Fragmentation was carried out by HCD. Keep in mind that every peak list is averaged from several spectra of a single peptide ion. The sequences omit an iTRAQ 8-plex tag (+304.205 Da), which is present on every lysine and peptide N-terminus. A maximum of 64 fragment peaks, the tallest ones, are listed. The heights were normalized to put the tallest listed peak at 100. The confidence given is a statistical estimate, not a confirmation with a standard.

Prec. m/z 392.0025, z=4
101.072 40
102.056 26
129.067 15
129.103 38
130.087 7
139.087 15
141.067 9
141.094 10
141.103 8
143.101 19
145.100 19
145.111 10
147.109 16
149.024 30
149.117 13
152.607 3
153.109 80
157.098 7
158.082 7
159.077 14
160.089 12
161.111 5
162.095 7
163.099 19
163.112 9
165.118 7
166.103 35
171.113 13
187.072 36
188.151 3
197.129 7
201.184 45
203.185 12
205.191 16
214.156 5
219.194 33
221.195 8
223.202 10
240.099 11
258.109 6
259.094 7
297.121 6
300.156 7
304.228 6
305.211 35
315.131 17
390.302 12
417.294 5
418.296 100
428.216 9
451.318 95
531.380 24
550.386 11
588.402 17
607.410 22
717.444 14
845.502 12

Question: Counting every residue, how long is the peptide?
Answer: Peptide length = 9 residues.

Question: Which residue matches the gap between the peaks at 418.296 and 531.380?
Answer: Spacing 113.084 -> leucine or isoleucine (L/I), residue mass 113.084.

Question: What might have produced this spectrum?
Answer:
  IIGEQLGVK [confident, 99%]

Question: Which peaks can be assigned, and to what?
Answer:
* 418.296 = b1
* 451.318 = y1
* 101.072 = Q immonium
* 305.211 = tag ion
* 102.056 = E immonium
* 531.380 = b2
* 607.410 = y3
* 588.402 = b3
* 315.131 = GEQ internal
* 717.444 = b4
* 390.302 = a1
* 845.502 = b5
* 550.386 = y2
* 428.216 = IGEQ internal
* 300.156 = IGE internal
* 297.121 = GEQ-H2O internal